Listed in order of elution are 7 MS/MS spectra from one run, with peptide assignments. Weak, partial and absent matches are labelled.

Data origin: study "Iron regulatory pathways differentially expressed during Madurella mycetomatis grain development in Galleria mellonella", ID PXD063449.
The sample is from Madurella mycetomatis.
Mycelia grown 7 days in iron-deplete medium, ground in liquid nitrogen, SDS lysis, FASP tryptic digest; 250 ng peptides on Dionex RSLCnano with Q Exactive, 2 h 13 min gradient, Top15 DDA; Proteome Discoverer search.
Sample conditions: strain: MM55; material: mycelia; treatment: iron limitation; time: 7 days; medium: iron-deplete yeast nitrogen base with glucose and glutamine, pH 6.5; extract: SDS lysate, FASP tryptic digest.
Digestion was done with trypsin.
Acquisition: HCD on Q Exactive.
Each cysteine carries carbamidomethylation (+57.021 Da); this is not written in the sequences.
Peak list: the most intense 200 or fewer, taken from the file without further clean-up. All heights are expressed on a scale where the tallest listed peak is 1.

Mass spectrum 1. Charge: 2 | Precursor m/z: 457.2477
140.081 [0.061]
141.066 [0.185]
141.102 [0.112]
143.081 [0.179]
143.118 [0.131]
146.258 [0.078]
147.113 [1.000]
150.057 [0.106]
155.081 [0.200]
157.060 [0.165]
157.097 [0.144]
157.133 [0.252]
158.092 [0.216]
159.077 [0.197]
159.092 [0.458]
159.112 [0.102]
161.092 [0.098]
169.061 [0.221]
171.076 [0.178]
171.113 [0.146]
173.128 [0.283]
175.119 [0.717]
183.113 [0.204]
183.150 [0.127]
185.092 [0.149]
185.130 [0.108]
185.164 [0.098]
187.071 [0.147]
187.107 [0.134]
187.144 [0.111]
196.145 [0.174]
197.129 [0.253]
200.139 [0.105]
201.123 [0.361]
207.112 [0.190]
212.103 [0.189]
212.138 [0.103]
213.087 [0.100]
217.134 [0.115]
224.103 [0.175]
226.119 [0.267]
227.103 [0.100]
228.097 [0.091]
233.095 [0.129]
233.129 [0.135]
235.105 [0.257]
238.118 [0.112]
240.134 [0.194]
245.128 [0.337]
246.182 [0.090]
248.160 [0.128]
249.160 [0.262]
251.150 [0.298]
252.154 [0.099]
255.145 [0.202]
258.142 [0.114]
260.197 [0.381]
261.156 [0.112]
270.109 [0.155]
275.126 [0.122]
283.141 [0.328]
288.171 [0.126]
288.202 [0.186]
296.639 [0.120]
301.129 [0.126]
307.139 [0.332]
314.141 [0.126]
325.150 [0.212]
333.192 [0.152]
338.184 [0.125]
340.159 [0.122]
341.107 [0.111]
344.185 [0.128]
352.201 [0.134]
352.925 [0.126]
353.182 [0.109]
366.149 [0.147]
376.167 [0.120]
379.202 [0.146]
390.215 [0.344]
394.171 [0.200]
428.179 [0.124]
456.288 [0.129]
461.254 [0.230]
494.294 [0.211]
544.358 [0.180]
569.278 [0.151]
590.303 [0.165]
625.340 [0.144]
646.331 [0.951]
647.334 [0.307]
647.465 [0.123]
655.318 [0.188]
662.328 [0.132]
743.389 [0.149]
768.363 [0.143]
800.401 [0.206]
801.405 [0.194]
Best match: LGPGQAGWK
Confidence in the match: 0.99
Peak assignments:
m/z 147.113: y1
m/z 333.192: y2
m/z 390.215: y3
m/z 461.254: y4
m/z 646.331: y6
m/z 743.389: y7
m/z 800.401: y8
m/z 171.113: b2
m/z 143.118: a2
m/z 212.103: int GPG
m/z 283.141: int PGQ
m/z 159.092: immonium W
m/z 647.334: y6 isotope
m/z 801.405: y8 isotope

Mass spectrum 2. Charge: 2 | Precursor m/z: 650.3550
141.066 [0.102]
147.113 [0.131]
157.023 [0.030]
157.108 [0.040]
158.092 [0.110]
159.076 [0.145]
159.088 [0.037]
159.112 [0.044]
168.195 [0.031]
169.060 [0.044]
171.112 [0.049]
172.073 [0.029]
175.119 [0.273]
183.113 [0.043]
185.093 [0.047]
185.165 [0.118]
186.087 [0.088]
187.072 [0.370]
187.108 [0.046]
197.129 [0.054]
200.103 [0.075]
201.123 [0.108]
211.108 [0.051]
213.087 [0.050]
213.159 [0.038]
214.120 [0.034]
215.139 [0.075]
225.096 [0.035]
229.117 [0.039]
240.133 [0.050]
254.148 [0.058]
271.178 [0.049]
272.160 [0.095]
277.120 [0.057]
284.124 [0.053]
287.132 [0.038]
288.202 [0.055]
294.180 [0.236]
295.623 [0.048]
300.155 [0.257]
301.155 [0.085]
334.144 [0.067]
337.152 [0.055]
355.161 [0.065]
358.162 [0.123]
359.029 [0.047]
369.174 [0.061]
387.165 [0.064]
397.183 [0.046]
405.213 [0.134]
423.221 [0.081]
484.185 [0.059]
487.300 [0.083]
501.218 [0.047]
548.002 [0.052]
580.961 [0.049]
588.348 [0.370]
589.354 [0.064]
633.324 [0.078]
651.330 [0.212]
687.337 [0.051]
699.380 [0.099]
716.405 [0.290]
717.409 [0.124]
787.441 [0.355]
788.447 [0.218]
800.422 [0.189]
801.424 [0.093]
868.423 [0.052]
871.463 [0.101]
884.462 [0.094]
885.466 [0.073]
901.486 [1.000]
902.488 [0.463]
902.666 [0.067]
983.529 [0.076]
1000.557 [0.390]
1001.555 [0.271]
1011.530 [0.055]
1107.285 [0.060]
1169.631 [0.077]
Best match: GEIVNAQTAQLR
Confidence in the match: 0.99
Peak assignments:
m/z 175.119: y1
m/z 288.202: y2
m/z 487.300: y4
m/z 588.348: y5
m/z 716.405: y6
m/z 787.441: y7
m/z 901.486: y8
m/z 1000.557: y9
m/z 187.072: b2
m/z 300.155: b3
m/z 157.108: y1-H2O
m/z 158.092: y1-NH3
m/z 271.178: y2-NH3
m/z 699.380: y6-NH3
m/z 983.529: y9-NH3
m/z 169.060: b2-H2O
m/z 159.076: a2
m/z 272.160: a3
m/z 185.165: int IV-CO
m/z 186.087: int NA
m/z 200.103: int AQ
m/z 213.159: int IV
m/z 214.120: int VN
m/z 301.155: b3 isotope
m/z 589.354: y5 isotope
m/z 717.409: y6 isotope
m/z 788.447: y7 isotope
m/z 902.488: y8 isotope
m/z 1001.555: y9 isotope

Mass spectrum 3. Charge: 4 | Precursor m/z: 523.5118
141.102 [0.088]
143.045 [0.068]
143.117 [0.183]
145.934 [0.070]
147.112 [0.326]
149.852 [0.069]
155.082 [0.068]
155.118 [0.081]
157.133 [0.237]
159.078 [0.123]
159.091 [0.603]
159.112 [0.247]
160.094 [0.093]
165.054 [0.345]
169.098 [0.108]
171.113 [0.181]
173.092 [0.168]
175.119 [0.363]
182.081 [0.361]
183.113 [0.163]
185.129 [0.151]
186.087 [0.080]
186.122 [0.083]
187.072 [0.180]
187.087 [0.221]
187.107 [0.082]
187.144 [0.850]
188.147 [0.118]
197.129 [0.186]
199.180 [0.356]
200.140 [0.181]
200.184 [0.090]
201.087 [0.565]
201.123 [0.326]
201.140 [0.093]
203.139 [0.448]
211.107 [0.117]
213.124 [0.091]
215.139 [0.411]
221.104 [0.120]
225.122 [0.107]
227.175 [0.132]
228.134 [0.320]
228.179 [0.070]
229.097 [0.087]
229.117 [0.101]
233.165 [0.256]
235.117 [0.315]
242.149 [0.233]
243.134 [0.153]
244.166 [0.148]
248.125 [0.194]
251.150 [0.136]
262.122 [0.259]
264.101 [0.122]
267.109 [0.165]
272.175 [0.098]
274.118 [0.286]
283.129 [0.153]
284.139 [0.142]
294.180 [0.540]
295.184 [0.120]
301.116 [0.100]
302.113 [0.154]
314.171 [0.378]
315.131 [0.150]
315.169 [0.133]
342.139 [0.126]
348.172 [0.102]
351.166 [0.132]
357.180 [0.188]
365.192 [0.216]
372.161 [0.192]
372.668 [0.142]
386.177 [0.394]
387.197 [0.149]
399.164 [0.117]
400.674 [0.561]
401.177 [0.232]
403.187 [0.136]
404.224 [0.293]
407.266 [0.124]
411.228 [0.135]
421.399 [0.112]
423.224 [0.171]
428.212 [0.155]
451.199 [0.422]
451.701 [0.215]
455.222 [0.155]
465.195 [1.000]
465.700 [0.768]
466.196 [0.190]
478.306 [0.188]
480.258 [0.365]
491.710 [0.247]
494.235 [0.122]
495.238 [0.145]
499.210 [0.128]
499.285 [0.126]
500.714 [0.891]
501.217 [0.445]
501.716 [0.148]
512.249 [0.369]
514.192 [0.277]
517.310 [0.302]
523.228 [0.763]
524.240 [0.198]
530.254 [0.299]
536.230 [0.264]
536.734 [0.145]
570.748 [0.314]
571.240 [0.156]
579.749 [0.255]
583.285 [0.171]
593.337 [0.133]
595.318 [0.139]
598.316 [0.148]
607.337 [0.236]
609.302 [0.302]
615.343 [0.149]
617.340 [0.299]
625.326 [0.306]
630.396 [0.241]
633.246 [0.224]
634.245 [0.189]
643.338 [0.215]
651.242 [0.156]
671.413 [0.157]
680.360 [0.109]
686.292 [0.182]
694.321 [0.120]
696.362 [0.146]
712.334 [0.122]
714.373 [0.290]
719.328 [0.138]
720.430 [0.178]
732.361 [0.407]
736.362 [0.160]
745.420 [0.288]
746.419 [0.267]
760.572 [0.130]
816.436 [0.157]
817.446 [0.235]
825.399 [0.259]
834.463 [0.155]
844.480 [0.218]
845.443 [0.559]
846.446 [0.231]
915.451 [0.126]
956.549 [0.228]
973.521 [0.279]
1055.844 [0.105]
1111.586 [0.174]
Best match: RNDHYGGEAASVNLEALFK
Confidence in the match: 0.99
Peak assignments:
m/z 147.112: y1
m/z 294.180: y2
m/z 407.266: y3
m/z 478.306: y4
m/z 607.337: y5
m/z 720.430: y6
m/z 834.463: y7
m/z 386.177: b3
m/z 262.122: b4²⁺
m/z 686.292: b5
m/z 372.161: b6²⁺
m/z 400.674: b7²⁺
m/z 465.195: b8²⁺
m/z 500.714: b9²⁺
m/z 536.230: b10²⁺
m/z 579.749: b11²⁺
m/z 817.446: y7-NH3
m/z 491.710: b9-H2O²⁺
m/z 570.748: b11-H2O²⁺
m/z 571.240: b11-NH3²⁺
m/z 314.171: int LEA
m/z 315.131: int GGEA
m/z 428.212: int NLEA
m/z 295.184: y2 isotope
m/z 401.177: b7²⁺ isotope
m/z 465.700: b8²⁺ isotope
m/z 501.217: b9²⁺ isotope
m/z 501.716: b9²⁺ 2nd isotope
m/z 536.734: b10²⁺ isotope

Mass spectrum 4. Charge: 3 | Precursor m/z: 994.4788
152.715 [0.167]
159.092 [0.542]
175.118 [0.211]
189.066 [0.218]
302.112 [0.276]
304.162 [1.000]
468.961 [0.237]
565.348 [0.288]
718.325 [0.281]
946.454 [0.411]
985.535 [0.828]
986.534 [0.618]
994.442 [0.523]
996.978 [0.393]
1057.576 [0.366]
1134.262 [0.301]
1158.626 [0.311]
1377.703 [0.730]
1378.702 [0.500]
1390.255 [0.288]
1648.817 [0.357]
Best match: IVWDNQTMTPCGTVGYTAPEIVKDER at M+1
Confidence in the match: 0.60
Peak assignments:
m/z 175.118: y1
m/z 304.162: y2
m/z 985.535: y8
m/z 1377.703: y12
m/z 946.454: y17²⁺
m/z 996.978: y18²⁺
m/z 302.112: int WD
m/z 159.092: immonium W
m/z 986.534: y8 isotope
m/z 1378.702: y12 isotope

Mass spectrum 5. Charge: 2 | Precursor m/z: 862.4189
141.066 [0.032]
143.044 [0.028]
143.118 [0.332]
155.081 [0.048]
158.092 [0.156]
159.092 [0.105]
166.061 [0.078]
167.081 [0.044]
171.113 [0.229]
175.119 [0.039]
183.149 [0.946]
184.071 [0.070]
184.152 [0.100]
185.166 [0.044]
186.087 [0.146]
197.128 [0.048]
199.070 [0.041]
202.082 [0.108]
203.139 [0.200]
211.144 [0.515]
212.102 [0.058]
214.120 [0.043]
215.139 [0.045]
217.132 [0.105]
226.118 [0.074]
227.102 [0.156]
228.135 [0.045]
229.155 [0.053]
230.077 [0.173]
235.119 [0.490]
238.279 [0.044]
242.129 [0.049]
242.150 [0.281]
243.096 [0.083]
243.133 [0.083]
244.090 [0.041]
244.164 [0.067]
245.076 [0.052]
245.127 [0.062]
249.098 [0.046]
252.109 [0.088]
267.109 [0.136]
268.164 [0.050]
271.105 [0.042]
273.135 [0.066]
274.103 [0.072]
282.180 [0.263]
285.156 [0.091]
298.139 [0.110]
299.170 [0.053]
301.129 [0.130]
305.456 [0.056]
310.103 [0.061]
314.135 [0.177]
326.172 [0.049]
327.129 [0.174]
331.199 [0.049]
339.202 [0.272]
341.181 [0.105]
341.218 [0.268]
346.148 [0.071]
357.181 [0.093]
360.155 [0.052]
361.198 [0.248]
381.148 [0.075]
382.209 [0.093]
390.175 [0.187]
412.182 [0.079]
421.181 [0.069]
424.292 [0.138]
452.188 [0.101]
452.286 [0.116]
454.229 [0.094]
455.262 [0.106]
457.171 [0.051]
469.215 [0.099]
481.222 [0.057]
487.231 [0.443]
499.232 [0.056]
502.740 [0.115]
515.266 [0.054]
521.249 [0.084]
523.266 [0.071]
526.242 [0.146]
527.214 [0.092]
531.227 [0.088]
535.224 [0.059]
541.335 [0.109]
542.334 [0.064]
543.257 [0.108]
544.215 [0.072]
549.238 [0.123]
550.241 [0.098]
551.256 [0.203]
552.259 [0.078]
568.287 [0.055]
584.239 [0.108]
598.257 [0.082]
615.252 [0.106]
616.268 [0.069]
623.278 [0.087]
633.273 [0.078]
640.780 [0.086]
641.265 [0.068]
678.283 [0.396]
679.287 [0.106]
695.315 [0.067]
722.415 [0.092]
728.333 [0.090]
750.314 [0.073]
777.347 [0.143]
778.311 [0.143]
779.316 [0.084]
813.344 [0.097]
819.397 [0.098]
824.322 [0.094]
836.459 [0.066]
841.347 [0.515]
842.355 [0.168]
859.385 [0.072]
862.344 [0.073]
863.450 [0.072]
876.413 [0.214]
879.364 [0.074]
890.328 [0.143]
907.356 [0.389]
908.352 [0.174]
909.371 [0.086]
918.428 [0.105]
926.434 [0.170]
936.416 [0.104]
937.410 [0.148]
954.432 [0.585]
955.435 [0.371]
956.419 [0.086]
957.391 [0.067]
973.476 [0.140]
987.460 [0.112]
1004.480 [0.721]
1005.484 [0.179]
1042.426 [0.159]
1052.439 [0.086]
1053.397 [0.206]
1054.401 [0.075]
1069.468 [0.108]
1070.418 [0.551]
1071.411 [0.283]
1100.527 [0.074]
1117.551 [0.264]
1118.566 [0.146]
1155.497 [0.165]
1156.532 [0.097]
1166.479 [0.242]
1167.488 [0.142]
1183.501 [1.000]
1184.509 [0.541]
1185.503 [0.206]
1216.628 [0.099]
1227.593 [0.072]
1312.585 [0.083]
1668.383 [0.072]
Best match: NDPEANHEYLPIAGLA
Confidence in the match: 0.99
Peak assignments:
m/z 203.139: y2
m/z 331.199: y4
m/z 541.335: y6
m/z 230.077: b2
m/z 327.129: b3
m/z 527.214: b5
m/z 778.311: b7
m/z 907.356: b8
m/z 1070.418: b9
m/z 1183.501: b10
m/z 640.780: b11²⁺
m/z 242.150: y3-H2O
m/z 310.103: b3-NH3
m/z 890.328: b8-NH3
m/z 1053.397: b9-NH3
m/z 1166.479: b10-NH3
m/z 202.082: a2
m/z 750.314: a7
m/z 879.364: a8
m/z 1042.426: a9
m/z 282.180: int PIA
m/z 298.139: int PEA
m/z 339.202: int PIAG
m/z 412.182: int PEAN
m/z 452.188: int EANH
m/z 452.286: int PIAGL
m/z 543.257: int HEYL
m/z 544.215: int NHEY
m/z 549.238: int PEANH
m/z 678.283: int PEANHE
m/z 542.334: y6 isotope
m/z 679.287: int PEANHE isotope
m/z 779.316: b7 isotope
m/z 908.352: b8 isotope
m/z 1054.401: b9-NH3 isotope
m/z 1167.488: b10-NH3 isotope
m/z 1184.509: b10 isotope
m/z 1185.503: b10 2nd isotope

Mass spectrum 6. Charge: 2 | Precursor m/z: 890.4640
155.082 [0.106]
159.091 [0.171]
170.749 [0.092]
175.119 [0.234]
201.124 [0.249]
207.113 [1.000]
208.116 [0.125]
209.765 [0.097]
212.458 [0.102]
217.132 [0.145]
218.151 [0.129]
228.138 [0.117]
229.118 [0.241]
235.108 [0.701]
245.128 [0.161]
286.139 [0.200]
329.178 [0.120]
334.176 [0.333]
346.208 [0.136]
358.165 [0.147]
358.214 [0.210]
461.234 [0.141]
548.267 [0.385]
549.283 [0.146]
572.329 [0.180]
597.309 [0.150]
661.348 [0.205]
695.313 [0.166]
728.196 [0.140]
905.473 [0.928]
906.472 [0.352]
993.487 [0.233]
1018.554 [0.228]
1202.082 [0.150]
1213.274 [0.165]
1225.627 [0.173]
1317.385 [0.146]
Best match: SFVADLELPFLSDQAK
Confidence in the match: 0.99
Peak assignments:
m/z 218.151: y2
m/z 346.208: y3
m/z 461.234: y4
m/z 548.267: y5
m/z 661.348: y6
m/z 905.473: y8
m/z 1018.554: y9
m/z 235.108: b2
m/z 334.176: b3
m/z 201.124: y2-NH3
m/z 329.178: y3-NH3
m/z 207.113: a2
m/z 217.132: int PF-CO
m/z 229.118: int DL
m/z 245.128: int PF
m/z 286.139: int VAD
m/z 358.214: int LPF
m/z 208.116: a2 isotope
m/z 906.472: y8 isotope

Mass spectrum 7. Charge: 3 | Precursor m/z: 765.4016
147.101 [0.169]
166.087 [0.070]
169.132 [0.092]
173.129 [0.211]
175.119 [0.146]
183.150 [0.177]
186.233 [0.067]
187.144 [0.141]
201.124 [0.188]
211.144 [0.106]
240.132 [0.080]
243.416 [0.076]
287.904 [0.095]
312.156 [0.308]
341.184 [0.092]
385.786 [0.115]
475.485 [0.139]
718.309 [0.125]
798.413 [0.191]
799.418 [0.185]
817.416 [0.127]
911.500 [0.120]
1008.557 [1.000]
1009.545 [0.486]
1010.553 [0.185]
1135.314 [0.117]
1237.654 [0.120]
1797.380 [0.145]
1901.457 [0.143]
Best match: TVAPAAEAPVDYVPLAEYLFR at M+2
Confidence in the match: 0.90
Peak assignments:
m/z 175.119: y1
m/z 798.413: y6
m/z 911.500: y7
m/z 1008.557: y8
m/z 201.124: b2
m/z 173.129: a2
m/z 312.156: int PVD
m/z 799.418: y6 isotope